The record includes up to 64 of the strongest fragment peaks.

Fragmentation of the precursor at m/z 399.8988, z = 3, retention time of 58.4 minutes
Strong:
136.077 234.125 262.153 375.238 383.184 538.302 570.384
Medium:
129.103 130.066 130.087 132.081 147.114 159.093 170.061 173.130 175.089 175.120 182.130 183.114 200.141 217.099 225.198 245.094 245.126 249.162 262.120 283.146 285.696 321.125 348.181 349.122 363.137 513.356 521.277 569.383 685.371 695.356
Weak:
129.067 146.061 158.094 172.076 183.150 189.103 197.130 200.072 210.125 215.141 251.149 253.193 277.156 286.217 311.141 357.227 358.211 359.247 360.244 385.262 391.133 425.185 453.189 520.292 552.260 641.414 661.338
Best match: WEIQQPIRK
Certainty: probable, 90%
Share of listed intensity explained: 8%
Cleavages seen: 3 of 8
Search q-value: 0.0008
Species: Bombyx mori
Measured neutral mass: 1196.675 Da
Marked peaks: 147.114 = y1, 513.356 = y4, 641.414 = y5, 129.103 = y1-H2O, 130.087 = y1-NH3, 200.141 = y3-NH3²⁺, 159.093 = Imm-W

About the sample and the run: The biological material was derived from Bombyx mori. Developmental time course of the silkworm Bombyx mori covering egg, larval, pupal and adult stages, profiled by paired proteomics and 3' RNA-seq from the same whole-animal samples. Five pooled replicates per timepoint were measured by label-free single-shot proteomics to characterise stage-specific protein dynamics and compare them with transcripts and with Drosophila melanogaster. Experimental condition: material: whole animal; time: egg, freshly laid (white); stage: egg. The digestion used trypsin. Peptides were fragmented with HCD and the spectra were recorded on Orbitrap Exploris 480.